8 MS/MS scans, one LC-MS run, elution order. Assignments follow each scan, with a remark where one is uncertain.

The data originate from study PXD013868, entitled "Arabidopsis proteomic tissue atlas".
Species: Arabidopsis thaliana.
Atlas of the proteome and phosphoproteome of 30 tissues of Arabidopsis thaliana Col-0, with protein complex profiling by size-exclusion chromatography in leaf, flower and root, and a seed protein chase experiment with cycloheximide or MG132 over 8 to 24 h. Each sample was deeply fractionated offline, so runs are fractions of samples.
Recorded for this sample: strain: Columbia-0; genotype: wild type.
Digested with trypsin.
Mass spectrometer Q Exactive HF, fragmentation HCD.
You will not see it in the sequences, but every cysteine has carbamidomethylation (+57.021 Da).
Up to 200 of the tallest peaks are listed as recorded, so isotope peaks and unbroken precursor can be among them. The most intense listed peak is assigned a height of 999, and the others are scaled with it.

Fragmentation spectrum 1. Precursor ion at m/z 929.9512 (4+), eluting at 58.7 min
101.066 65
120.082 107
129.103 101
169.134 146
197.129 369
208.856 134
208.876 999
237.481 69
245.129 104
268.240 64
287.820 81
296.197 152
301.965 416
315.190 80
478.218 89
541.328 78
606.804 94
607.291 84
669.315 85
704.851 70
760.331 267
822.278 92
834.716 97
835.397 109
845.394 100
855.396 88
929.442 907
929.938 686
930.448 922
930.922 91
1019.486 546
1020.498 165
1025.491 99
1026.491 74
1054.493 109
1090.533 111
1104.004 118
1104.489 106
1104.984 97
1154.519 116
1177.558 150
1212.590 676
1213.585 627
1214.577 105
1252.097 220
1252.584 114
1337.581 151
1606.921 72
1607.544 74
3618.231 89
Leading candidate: FPLGEKPGGDDVPVVTTM(ox)PAPHSVEDHKPEEEEK at M+3
Estimated probability: 60%
Also possible: -
Fragment ions:
120.082 → imm. F
129.103 → y1-H2O
245.129 → b2
296.197 → int. VPV
606.804 → b12^2+
704.851 → b14^2+
760.331 → y6
834.716 → y22^3+
845.394 → y14^2+
1025.491 → y8
1026.491 → y8 M+1
1104.004 → y19^2+
1212.590 → b12
1213.585 → b12 M+1

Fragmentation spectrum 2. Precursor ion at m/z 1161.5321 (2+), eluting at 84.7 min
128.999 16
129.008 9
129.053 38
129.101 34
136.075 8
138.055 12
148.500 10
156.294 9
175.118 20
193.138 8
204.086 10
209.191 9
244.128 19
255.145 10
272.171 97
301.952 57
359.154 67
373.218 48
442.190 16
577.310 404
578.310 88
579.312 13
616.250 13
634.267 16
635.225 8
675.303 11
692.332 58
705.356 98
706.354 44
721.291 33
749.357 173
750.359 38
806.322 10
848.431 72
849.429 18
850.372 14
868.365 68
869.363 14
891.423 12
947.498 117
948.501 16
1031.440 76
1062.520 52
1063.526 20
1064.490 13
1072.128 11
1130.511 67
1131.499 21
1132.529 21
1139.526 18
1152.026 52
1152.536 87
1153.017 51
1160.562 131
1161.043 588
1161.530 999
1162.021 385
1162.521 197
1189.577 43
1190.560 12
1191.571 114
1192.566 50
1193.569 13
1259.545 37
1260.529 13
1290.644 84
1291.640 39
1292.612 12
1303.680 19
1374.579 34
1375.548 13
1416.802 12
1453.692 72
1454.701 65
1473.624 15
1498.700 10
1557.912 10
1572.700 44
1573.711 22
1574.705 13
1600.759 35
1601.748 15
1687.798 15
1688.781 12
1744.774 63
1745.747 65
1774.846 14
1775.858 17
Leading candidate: KDDTSSSFYVEDVVGN(deam)GFTPR at M+1
Estimated probability: 90%
Also possible: -
Fragment ions:
136.075 → imm. Y
175.118 → y1
244.128 → b2
255.145 → y2-NH3
272.171 → y2
359.154 → b3
373.218 → y3
442.190 → b4-H2O
577.310 → y5
578.310 → y5 M+1
579.312 → y5 M+2
616.250 → b6-H2O
634.267 → b6
675.303 → y6-NH3
692.332 → y6
721.291 → b7
749.357 → y7
750.359 → y7 M+1
848.431 → y8
849.429 → y8 M+1
850.372 → b8-H2O
868.365 → b8
869.363 → b8 M+1
947.498 → y9
948.501 → y9 M+1
1031.440 → b9
1062.520 → y10
1063.526 → y10 M+1
1130.511 → b10
1152.026 → precursor-H2O^2+
1152.536 → precursor-NH3^2+
1191.571 → y11
1192.566 → y11 M+1
1193.569 → y11 M+2
1259.545 → b11
1290.644 → y12
1291.640 → y12 M+1
1374.579 → b12
1453.692 → y13
1454.701 → y13 M+1
1473.624 → b13
1572.700 → b14
1573.711 → b14 M+1
1574.705 → b14 M+2
1600.759 → y14
1687.798 → y15
1744.774 → b16
1774.846 → y16
1775.858 → y16 M+1

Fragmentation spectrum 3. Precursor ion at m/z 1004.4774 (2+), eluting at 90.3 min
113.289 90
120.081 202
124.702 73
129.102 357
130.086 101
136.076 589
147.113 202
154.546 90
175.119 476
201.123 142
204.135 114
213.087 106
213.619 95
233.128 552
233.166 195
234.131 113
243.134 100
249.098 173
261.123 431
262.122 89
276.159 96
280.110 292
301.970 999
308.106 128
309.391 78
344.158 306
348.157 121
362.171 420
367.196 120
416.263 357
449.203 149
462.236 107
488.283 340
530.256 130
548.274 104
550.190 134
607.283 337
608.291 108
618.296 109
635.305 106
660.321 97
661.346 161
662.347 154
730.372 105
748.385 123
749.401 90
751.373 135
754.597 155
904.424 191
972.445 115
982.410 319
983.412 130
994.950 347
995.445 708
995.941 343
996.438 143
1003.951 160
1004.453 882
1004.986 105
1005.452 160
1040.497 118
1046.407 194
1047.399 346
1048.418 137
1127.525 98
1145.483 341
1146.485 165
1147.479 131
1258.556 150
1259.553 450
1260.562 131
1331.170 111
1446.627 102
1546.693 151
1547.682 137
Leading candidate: ISPYTSVLVNCM(ox)YWEK at M+2
Estimated probability: 90%
Also possible: -
Fragment ions:
129.102 → y1-H2O
130.086 → y1-NH3
136.076 → imm. Y
147.113 → y1
201.123 → b2
276.159 → y2
344.158 → int. PYT-H2O
348.157 → int. SPY
362.171 → int. PYT
449.203 → int. SPYT
462.236 → y3
548.274 → int. PYTSV
607.283 → y4-H2O
608.291 → y4-H2O M+1
730.372 → b7-H2O
748.385 → b7
982.410 → y7-CH4SO
983.412 → y7-CH4SO M+1
994.950 → precursor-NH3^2+
995.445 → precursor-NH3^2+ M+1
995.941 → precursor-NH3^2+ M+2
996.438 → precursor-NH3^2+ M+3
1046.407 → y7
1145.483 → y8
1146.485 → y8 M+1
1147.479 → y8 M+2
1258.556 → y9
1259.553 → y9 M+1
1260.562 → y9 M+2

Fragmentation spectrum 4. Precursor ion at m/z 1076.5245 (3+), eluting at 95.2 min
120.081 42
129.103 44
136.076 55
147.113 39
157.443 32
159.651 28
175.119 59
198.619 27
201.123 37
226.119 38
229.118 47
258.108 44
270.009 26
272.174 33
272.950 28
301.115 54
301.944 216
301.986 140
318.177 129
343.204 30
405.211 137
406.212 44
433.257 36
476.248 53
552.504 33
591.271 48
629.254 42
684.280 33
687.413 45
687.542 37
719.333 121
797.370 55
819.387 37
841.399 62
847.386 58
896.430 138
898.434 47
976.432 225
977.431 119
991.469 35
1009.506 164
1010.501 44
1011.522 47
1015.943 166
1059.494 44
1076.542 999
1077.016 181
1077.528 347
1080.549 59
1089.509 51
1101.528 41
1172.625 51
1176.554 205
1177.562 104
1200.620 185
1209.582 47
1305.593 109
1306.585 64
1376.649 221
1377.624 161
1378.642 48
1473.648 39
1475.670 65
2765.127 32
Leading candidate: ENGHM(ox)VIVIAEGAGQDLVAESIEQQDASGNK at M+2
Estimated probability: 98%
Also possible: -
Fragment ions:
129.103 → y1-H2O
147.113 → y1
201.123 → int. SI
229.118 → int. DL
258.108 → int. EQ
301.115 → b3
318.177 → y3
405.211 → y4
406.212 → y4 M+1
476.248 → y5
591.271 → y6
684.280 → b6
719.333 → y7
797.370 → b7
819.387 → b16^2+
847.386 → y8
896.430 → b8
976.432 → y9
977.431 → y9 M+1
1009.506 → b9
1010.501 → b9 M+1
1080.549 → b10
1089.509 → y10
1176.554 → y11
1177.562 → y11 M+1
1209.582 → b11
1305.593 → y12
1306.585 → y12 M+1
1376.649 → y13
1377.624 → b14-NH3
1475.670 → y14

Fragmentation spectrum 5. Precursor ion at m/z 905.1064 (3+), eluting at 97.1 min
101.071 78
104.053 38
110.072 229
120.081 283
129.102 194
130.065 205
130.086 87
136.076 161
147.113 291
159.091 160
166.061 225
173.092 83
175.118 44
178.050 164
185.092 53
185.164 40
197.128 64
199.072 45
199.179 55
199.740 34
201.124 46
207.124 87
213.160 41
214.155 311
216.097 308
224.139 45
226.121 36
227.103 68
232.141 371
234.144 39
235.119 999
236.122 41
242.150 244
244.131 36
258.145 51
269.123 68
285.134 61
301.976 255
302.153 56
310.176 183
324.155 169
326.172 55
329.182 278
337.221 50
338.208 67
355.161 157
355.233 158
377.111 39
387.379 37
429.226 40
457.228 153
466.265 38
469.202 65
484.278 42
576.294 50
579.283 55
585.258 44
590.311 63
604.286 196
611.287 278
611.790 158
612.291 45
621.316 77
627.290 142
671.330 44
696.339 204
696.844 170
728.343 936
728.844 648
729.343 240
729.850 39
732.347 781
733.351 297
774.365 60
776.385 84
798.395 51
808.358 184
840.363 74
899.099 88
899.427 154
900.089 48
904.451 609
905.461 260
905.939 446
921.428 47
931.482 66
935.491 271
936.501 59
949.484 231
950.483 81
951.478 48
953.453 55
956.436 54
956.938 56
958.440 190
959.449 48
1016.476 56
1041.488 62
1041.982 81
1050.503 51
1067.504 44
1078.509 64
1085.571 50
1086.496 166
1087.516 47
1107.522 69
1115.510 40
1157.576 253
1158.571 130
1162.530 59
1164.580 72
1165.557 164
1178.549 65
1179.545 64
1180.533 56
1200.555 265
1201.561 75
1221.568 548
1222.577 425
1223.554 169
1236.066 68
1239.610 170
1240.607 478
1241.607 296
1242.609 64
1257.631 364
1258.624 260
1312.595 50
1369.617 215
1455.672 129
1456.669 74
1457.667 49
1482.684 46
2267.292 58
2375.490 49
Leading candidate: QLLEFGLFHGDPHPGNIFAM(ox)QDGR at M+1
Estimated probability: 99%
Also possible: -
Fragment ions:
101.071 → a1
104.053 → imm. M
110.072 → imm. H
120.081 → imm. F
175.118 → y1
214.155 → a2
224.139 → b2-H2O
232.141 → y2
242.150 → b2
269.123 → int. PGN
337.221 → b3-H2O
338.208 → b3-NH3
355.233 → b3
466.265 → b4-H2O
484.278 → b4
611.287 → y11^2+
611.790 → y11^2+ M+1
612.291 → y11^2+ M+2
671.330 → b6-NH3
728.343 → y13^2+
728.844 → y13^2+ M+1
729.343 → y13^2+ M+2
729.850 → y13^2+ M+3
840.363 → y7
899.099 → precursor-NH3^3+
899.427 → precursor-NH3^3+ M+1
931.482 → b8-NH3
953.453 → y8
956.436 → y17^2+
956.938 → y17^2+ M+1
1041.488 → y19^2+
1041.982 → y19^2+ M+1
1067.504 → y9
1085.571 → b9
1157.576 → y11-CH4SO
1158.571 → y11-CH4SO M+1
1221.568 → y11
1222.577 → y11 M+1
1236.066 → y22^2+
1239.610 → b11-H2O
1240.607 → b11-NH3
1241.607 → b11-NH3 M+1
1242.609 → b11-NH3 M+2
1257.631 → b11
1258.624 → b11 M+1
1455.672 → y13
1456.669 → y13 M+1
1457.667 → y13 M+2

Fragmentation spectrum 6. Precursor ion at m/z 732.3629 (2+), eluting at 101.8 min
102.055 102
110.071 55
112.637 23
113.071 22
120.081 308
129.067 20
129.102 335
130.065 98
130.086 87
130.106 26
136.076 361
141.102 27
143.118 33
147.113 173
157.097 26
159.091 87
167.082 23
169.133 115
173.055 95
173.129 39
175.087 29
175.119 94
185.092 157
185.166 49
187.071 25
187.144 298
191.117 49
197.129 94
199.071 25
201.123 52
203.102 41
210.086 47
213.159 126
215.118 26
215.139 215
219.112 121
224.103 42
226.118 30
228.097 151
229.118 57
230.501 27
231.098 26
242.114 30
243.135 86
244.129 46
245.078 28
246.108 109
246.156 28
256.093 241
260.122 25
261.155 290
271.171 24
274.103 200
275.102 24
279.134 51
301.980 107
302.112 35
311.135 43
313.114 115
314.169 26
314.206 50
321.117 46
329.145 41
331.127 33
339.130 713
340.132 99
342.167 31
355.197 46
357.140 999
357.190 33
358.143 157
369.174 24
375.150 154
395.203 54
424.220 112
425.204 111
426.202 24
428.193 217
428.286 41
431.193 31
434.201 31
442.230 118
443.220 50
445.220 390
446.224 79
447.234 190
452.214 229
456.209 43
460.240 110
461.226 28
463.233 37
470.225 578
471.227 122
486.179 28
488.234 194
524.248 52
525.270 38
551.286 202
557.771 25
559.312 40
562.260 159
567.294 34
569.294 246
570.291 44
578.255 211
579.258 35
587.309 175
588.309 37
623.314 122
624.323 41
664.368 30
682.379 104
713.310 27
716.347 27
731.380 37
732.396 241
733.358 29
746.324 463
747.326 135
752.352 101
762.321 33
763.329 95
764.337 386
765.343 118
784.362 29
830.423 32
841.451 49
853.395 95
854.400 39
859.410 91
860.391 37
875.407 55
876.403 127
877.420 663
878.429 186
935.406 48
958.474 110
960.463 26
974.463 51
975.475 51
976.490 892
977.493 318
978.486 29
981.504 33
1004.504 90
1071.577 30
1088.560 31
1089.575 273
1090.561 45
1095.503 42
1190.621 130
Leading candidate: DGTTIVLW(ox)DWNK
Estimated probability: 65%
Also possible: DGTTIVLWDW(ox)NK 5%
Fragment ions (top candidate):
129.102 → y1-H2O
130.086 → y1-NH3
130.106 → y1-H2O M+1
147.113 → y1
159.091 → imm. W
173.055 → b2
185.092 → int. TT-H2O
185.166 → int. IV-CO
187.144 → int. TI-CO
197.129 → int. TI-H2O
203.102 → int. TT
213.159 → int. IV
215.139 → int. TI
242.114 → int. GTT-H2O
244.129 → y2-NH3
246.108 → a3
256.093 → b3-H2O
260.122 → int. GTT
261.155 → y2
274.103 → b3
302.112 → int. DW
314.206 → int. TIV
357.140 → b4-H2O
358.143 → b4-H2O M+1
375.150 → b4
431.193 → int. LW(ox)D
447.234 → y3
460.240 → a5
470.225 → b5-H2O
471.227 → b5-H2O M+1
488.234 → b5
559.312 → a6
562.260 → y4
569.294 → b6-H2O
587.309 → b6
588.309 → b6 M+1
682.379 → b7-H2O
746.324 → y5-H2O
747.326 → y5-H2O M+1
764.337 → y5
765.343 → y5 M+1
859.410 → y6-H2O
860.391 → y6-NH3
877.420 → y6
878.429 → y6 M+1
958.474 → y7-H2O
976.490 → y7
977.493 → y7 M+1
1089.575 → y8
1190.621 → y9

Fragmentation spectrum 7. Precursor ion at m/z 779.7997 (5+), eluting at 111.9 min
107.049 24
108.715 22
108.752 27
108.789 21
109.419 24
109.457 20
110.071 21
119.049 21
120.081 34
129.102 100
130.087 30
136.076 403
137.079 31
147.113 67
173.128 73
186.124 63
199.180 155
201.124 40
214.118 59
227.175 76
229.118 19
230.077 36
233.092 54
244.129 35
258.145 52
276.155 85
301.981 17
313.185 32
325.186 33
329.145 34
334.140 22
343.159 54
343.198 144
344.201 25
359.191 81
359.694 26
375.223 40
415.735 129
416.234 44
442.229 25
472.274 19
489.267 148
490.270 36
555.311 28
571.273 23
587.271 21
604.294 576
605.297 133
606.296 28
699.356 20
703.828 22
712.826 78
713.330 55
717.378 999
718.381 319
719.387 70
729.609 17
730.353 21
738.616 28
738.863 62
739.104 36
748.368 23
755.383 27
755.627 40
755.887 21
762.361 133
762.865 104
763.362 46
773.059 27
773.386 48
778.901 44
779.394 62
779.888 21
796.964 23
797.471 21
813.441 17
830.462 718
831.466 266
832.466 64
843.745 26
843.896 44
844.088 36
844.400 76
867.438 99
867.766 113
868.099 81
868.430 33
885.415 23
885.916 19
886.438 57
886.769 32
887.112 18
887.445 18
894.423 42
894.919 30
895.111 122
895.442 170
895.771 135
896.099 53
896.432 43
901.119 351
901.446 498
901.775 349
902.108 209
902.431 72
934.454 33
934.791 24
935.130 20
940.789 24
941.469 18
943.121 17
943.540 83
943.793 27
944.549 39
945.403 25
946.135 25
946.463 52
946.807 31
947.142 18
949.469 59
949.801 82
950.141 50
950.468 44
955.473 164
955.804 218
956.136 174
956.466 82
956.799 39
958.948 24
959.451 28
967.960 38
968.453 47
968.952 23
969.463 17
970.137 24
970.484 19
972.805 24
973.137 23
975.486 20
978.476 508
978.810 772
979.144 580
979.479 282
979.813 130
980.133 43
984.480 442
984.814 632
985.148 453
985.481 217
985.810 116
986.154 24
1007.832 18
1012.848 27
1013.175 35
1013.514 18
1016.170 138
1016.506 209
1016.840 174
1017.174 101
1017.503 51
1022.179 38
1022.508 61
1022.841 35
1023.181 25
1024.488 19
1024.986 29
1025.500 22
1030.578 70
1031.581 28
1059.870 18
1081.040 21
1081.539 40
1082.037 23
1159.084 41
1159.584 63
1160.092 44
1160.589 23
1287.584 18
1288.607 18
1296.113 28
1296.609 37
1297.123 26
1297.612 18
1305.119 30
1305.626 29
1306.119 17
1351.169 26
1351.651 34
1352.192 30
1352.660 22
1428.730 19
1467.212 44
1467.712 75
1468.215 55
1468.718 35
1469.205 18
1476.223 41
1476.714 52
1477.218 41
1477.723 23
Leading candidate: KDVPCETDQLTHVYTFILRPDATYSILIDNVEK at M+1
Estimated probability: 99%
Also possible: -
Fragment ions:
110.071 → imm. H
120.081 → imm. F
129.102 → y1-H2O
130.087 → y1-NH3
136.076 → imm. Y
137.079 → imm. Y M+1
147.113 → y1
173.128 → int. SI-CO
186.124 → int. NV-CO
199.180 → int. IL-CO
201.124 → int. SI
214.118 → int. NV
227.175 → int. IL
229.118 → int. ID
230.077 → int. DN
244.129 → b2
258.145 → y2-H2O
276.155 → y2
325.186 → b3-H2O
329.145 → int. DNV
343.159 → int. IDN
343.198 → b3
344.201 → b3 M+1
359.191 → y6^2+
359.694 → y6^2+ M+1
375.223 → y3
415.735 → y7^2+
416.234 → y7^2+ M+1
442.229 → int. IDNV
472.274 → y8^2+
489.267 → y4
490.270 → y4 M+1
587.271 → y5-NH3
604.294 → y5
605.297 → y5 M+1
606.296 → y5 M+2
703.828 → b12-H2O^2+
712.826 → b12^2+
713.330 → b12^2+ M+1
717.378 → y6
718.381 → y6 M+1
719.387 → y6 M+2
762.361 → b13^2+
762.865 → b13^2+ M+1
763.362 → b13^2+ M+2
773.059 → b19^3+
813.441 → y7-NH3
830.462 → y7
831.466 → y7 M+1
832.466 → y7 M+2
843.745 → b21^3+
843.896 → b14^2+
844.400 → b14^2+ M+1
867.438 → b22^3+
867.766 → b22^3+ M+1
868.099 → b22^3+ M+2
868.430 → b22^3+ M+3
885.415 → b15-H2O^2+
885.916 → b15-H2O^2+ M+1
894.423 → b15^2+
894.919 → b15^2+ M+1
901.119 → b23^3+
901.446 → b23^3+ M+1
901.775 → b23^3+ M+2
902.108 → b23^3+ M+3
943.540 → y8
944.549 → y8 M+1
945.403 → b8
955.473 → b24^3+
955.804 → b24^3+ M+1
956.136 → b24^3+ M+2
956.466 → b24^3+ M+3
958.948 → b16-H2O^2+
959.451 → b16-H2O^2+ M+1
967.960 → b16^2+
968.453 → b16^2+ M+1
968.952 → b16^2+ M+2
984.480 → b25^3+
984.814 → b25^3+ M+1
985.148 → b25^3+ M+2
985.481 → b25^3+ M+3
1022.179 → b26^3+
1022.508 → b26^3+ M+1
1022.841 → b26^3+ M+2
1023.181 → b26^3+ M+3
1024.488 → b17^2+
1024.986 → b17^2+ M+1
1030.578 → y9
1031.581 → y9 M+1
1059.870 → b27^3+
1081.040 → b18^2+
1081.539 → b18^2+ M+1
1082.037 → b18^2+ M+2
1159.084 → b19^2+
1159.584 → b19^2+ M+1
1160.092 → b19^2+ M+2
1160.589 → b19^2+ M+3
1287.584 → b11
1351.169 → b23^2+
1467.212 → b25-H2O^2+
1467.712 → b25-H2O^2+ M+1
1468.215 → b25-H2O^2+ M+2
1468.718 → b25-H2O^2+ M+3
1476.223 → b25^2+
1476.714 → b25^2+ M+1
1477.218 → b25^2+ M+2
1477.723 → b25^2+ M+3

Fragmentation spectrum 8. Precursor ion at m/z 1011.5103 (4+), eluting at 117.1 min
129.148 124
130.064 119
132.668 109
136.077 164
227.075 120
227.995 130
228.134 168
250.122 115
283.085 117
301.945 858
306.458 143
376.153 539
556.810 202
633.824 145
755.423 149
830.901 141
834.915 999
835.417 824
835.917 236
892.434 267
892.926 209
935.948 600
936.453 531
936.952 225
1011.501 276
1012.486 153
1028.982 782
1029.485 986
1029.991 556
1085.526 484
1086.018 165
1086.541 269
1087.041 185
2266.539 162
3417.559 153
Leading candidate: IERPITM(ox)DAGSLVLMDLLWSDPTENDSIEGLRPNAR at M+2
Estimated probability: 35%
Also possible: IERPITMDAGSLVLM(ox)DLLWSDPTENDSIEGLRPNAR at M+2 25%
Fragment ions (top candidate):
556.810 → y10^2+
834.915 → y15^2+
835.417 → y15^2+ M+1
835.917 → y15^2+ M+2
892.434 → y16^2+
935.948 → y17^2+
936.453 → y17^2+ M+1
936.952 → y17^2+ M+2
1028.982 → y18^2+
1029.485 → y18^2+ M+1
1029.991 → y18^2+ M+2
1085.526 → y19^2+
1086.018 → y19^2+ M+1